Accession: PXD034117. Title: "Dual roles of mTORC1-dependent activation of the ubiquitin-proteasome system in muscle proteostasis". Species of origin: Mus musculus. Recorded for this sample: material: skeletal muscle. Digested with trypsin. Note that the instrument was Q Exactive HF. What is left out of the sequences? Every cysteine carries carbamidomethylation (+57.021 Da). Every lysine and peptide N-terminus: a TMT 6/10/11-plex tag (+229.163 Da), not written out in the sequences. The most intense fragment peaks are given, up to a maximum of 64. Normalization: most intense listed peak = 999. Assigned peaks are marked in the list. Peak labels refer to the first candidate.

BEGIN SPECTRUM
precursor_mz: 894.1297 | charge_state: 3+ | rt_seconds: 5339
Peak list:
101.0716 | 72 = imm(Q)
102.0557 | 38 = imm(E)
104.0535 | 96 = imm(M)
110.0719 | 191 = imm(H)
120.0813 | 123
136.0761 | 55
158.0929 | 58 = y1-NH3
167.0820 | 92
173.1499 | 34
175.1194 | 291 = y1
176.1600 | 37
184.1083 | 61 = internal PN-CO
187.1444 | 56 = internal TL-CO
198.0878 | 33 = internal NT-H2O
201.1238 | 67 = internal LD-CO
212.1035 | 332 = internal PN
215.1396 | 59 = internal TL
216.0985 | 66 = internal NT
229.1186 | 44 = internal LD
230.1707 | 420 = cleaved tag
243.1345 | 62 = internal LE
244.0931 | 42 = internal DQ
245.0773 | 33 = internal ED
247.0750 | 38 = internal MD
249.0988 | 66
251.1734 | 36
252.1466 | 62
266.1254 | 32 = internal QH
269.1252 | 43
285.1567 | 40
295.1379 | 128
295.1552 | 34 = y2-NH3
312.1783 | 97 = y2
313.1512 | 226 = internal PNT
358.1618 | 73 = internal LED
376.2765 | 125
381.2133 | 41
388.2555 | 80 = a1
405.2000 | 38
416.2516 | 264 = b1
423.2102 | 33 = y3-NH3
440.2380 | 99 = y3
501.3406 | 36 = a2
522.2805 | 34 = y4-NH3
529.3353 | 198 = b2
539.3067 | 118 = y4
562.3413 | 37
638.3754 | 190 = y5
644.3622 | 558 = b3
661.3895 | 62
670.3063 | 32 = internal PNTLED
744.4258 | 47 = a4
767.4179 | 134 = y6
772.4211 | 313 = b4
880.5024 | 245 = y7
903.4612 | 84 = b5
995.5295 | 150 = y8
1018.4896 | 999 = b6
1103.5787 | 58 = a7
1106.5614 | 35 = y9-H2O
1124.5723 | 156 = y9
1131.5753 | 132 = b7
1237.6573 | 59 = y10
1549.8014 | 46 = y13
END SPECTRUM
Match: WLDQMDIPNTLEDLEVVQHR
Est. probability: 0.99
Other contenders: -
Molecular formula: C115[13C]4H187N30[15N]O37S
Monoisotopic mass: 2679.3529 Da
Mass error: +5.3 ppm
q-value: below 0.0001
Protein match: Spectrin beta chain, erythrocytic (Sptb, P15508)
Residues: 862-881
Protein's organism: Mus musculus
Measured neutral mass: 2679.367 Da
Residues whose order the peaks leave open: P8-T10